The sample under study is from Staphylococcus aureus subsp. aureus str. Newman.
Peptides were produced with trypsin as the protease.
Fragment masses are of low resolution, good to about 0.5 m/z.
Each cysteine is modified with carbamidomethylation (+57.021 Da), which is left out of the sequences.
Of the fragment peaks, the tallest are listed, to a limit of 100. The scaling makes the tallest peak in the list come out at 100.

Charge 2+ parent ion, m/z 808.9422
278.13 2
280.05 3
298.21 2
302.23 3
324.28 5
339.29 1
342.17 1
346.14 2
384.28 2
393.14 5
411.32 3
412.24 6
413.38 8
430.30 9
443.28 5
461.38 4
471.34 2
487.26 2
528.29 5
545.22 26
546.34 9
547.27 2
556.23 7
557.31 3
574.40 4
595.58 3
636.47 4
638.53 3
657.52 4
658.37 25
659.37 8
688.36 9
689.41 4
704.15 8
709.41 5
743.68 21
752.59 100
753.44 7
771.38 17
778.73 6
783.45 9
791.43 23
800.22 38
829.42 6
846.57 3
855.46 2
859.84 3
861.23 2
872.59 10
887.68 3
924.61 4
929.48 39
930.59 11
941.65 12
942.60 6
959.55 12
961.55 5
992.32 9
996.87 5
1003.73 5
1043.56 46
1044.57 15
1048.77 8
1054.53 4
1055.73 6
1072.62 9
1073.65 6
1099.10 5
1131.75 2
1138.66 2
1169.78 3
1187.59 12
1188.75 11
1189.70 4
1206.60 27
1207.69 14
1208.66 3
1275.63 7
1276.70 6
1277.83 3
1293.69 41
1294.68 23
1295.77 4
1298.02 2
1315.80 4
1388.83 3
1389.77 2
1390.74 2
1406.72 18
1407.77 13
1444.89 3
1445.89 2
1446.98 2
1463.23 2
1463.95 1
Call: LPLSYNGTIIDQFK[Label:13C(6)15N(2)]
Probability correct: 0.99
Next best: nothing close
Modified residues: a heavy SILAC label on K14
Formula: C69[13C]6H117N15[15N]2O22
Mass error: -0.2 ppm
Explained intensity: 72%
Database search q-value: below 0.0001
Order not fixed by the main ion series: F13-K14
Identified fragments: 302.23 y2, 430.30 y3, 545.22 y4, 658.37 y5, 771.38 y6, 872.59 y7, 929.48 y8, 1043.56 y9, 1206.60 y10, 1293.69 y11, 1406.72 y12, 704.15 y12^2, 752.59 y13^2, 324.28 b3, 411.32 b4, 574.40 b5, 688.36 b6, 846.57 b8, 959.55 b9, 1072.62 b10, 1187.59 b11, 1315.80 b12, 412.24 y3-H2O, 528.29 y4-NH3, 855.46 y7-NH3, 1275.63 y11-H2O, 556.23 b5-H2O, 829.42 b8-NH3, 941.65 b9-H2O, 1054.53 b10-H2O, 800.22 prec-H2O^2, 659.37 y5 M+1, 689.41 b6 M+1, 930.59 y8 M+1, 1044.57 y9 M+1, 1073.65 b10 M+1, 1188.75 b11 M+1, 1207.69 y10 M+1, 1294.68 y11 M+1, 1407.77 y12 M+1